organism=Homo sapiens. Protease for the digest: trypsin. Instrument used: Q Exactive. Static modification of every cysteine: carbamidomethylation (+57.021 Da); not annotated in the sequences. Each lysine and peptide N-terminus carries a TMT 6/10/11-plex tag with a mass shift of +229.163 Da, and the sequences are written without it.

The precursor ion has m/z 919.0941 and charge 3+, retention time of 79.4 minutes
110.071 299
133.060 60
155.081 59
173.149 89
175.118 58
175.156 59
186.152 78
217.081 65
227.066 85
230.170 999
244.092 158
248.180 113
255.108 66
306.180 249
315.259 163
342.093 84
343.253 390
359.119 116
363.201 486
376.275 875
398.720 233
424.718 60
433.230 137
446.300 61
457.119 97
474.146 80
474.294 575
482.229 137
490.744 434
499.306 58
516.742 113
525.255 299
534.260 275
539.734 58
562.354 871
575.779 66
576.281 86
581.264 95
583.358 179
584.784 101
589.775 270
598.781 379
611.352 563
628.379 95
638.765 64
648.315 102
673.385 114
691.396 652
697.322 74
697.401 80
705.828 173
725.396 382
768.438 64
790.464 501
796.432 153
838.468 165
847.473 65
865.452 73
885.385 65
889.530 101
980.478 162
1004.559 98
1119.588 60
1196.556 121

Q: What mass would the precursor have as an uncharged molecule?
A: A neutral mass of 2754.260 Da follows from (m/z − 1.00728) × 3.

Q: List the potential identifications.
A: LMHNAS[Phospho]DSEVDQDDVVEWK [99%]

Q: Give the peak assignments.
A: {"imm(H)": 110.071, "int. SE": 217.081, "intact tag": 230.170, "int. DQ": 244.092, "b3++": 306.180, "a1": 315.259, "b1": 343.253, "int. DQD": 359.119, "b4++": 363.201, "y1": 376.275, "b5++": 398.720, "b6-H3PO4++": 433.230, "a2": 446.300, "int. DQDD": 474.146, "b2": 474.294, "b7-H3PO4++": 490.744, "b8-H3PO4++": 534.260, "b7++": 539.734, "y2": 562.354, "a3": 583.358, "b9-H3PO4++": 598.781, "b3": 611.352, "b9-H2O++": 638.765, "b10-H3PO4++": 648.315, "y3-H2O": 673.385, "y3": 691.396, "a4": 697.401, "b11-H3PO4++": 705.828, "b4": 725.396, "a5": 768.438, "y4": 790.464, "b5": 796.432, "b6-H3PO4": 865.452, "y5": 889.530, "b7-H3PO4": 980.478, "y6": 1004.559, "y7": 1119.588, "b9-H3PO4": 1196.556}

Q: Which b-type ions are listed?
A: b1, b2, b3, b4, b5 and b7.